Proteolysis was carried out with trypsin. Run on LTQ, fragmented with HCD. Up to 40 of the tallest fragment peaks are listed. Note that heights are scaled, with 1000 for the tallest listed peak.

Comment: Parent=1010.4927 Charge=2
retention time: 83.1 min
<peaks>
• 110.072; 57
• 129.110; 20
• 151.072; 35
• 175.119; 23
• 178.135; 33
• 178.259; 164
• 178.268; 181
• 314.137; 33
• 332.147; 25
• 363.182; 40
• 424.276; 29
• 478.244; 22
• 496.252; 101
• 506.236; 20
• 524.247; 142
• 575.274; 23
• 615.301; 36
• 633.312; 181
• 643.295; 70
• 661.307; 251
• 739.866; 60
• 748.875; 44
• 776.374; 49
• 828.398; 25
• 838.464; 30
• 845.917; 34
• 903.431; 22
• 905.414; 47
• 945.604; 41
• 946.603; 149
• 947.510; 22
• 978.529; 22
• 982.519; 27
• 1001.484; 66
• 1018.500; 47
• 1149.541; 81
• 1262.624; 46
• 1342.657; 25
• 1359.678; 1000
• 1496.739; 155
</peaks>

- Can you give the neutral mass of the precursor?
  Neutral mass: 2018.971 Da; formula: (m/z − 1.00728) × 2.

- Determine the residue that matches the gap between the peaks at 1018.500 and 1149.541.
  The step is 131.041; methionine (M) has residue mass 131.040 and matches it.

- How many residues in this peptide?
  18 amino acid residues.

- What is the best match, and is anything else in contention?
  {"LTDGHHPIMIEQGVEMGR": "99%"}

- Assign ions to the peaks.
  110.072	H immonium
175.119	y1
332.147	int. GHH
363.182	y3
496.252	a5
506.236	b5-H2O
524.247	b5
575.274	y10++
633.312	a6
643.295	b6-H2O
661.307	b6
739.866	y13-H2O++
748.875	y13++
776.374	y7
845.917	y15++
903.431	y16++
905.414	y8
1001.484	precursor-H2O++
1018.500	y9
1149.541	y10
1262.624	y11
1342.657	y12-NH3
1359.678	y12
1496.739	y13

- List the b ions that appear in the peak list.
  b5 and b6.